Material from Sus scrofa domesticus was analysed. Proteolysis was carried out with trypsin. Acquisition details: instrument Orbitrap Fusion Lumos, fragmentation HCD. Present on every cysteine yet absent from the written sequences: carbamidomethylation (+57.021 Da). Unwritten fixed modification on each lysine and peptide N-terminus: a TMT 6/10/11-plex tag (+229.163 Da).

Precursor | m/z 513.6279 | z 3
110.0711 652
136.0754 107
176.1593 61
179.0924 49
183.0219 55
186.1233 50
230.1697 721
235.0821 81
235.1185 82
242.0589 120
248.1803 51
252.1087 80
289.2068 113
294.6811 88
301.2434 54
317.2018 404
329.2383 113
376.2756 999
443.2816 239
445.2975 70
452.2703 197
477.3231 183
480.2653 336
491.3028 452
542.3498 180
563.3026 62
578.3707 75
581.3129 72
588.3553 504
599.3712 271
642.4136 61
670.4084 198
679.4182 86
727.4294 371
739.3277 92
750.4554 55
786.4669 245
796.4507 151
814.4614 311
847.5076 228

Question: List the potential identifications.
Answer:
* VNVGAGSHPN(deam)K (very strong)

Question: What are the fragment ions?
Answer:
110.0711 imm H
230.1697 cleaved tag
235.1185 internal HP
294.6811 y3++
301.2434 a1
329.2383 b1
376.2756 y1
443.2816 b2
491.3028 y2
542.3498 b3
588.3553 y3
599.3712 b4
642.4136 a5
670.4084 b5
727.4294 b6
786.4669 a7
796.4507 b7-H2O
814.4614 b7

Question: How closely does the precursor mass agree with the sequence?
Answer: The theoretical m/z is 513.6279, which gives an error of 0.0 ppm.